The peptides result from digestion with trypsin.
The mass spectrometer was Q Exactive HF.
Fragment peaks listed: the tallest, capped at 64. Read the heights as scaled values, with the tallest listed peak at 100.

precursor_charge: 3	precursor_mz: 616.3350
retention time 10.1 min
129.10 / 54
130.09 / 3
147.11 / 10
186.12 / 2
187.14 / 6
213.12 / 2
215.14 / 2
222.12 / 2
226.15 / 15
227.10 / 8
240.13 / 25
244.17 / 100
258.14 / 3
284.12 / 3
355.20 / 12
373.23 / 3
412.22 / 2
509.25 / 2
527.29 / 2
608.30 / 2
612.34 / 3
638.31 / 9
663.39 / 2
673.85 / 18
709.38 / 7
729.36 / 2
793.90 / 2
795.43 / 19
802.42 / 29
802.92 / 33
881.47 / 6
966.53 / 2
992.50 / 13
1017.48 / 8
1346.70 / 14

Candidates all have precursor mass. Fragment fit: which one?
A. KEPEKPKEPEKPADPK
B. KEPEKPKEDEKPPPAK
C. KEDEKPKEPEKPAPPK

A = KEPEKPKEPEKPADPK.

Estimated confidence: 0.98
Interpreted peaks:
mz,ion
147.11,y1
244.17,y2
881.47,y8
795.43,y14 2+
258.14,b2
355.20,b3
612.34,b5
709.38,b6
966.53,b8
802.42,b14 2+
129.10,y1-H2O
130.09,y1-NH3
226.15,y2-H2O
412.22,y4-H2O
992.50,y9-H2O
240.13,b2-H2O
793.90,b14-NH3 2+
227.10,EP internal
284.12,PAD internal
638.31,PEKPAD internal
802.92,b14 2+ 13C